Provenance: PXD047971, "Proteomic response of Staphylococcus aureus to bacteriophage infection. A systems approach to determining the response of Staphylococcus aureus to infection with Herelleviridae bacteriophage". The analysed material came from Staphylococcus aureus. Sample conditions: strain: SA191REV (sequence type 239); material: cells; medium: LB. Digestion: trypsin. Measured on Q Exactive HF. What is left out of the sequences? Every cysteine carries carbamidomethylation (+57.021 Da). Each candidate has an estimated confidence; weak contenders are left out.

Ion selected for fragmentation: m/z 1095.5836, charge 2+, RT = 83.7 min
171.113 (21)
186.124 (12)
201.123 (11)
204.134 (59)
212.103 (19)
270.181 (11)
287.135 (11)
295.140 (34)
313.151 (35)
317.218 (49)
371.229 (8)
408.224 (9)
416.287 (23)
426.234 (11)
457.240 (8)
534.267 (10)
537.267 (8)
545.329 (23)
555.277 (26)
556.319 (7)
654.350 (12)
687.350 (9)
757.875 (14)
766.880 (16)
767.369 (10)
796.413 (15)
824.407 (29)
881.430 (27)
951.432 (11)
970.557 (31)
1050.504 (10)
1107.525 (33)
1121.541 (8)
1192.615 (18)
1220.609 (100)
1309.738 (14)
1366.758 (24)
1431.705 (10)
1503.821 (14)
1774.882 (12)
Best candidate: VAVTGQMHGPELPNTIEVLGK, confident
Modifications: none
Chemical formula: C96H160N26O30S
Calculated mass: 2189.1514 Da
Backbone bonds with an ion: 14 of 20
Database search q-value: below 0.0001
Taxon: Staphylococcus aureus
Matched peaks: 1220.609 b12 | 204.134 y2 | 317.218 y3 | 313.151 internal-PNT | 295.140 internal-PNT-H2O | 1107.525 b11 | 970.557 y9 | 824.407 b8 | 881.430 b9 | 555.277 internal-PNTIE | 1366.758 y13 | 416.287 y4 | 545.329 y5 | 171.113 b2 | 212.103 internal-PN | 1192.615 a12 | 766.880 b15²⁺ | 796.413 a8 | 1503.821 y14 | 1309.738 y12 | 757.875 b15-H2O²⁺ | 1774.882 b17 | 186.124 y2-H2O | 654.350 internal-PNTIEV | 270.181 b3 | 287.135 internal-TGQ | 201.123 internal-VT | 426.234 internal-LPNT | 1431.705 b14 | 687.350 b7 | 371.229 b4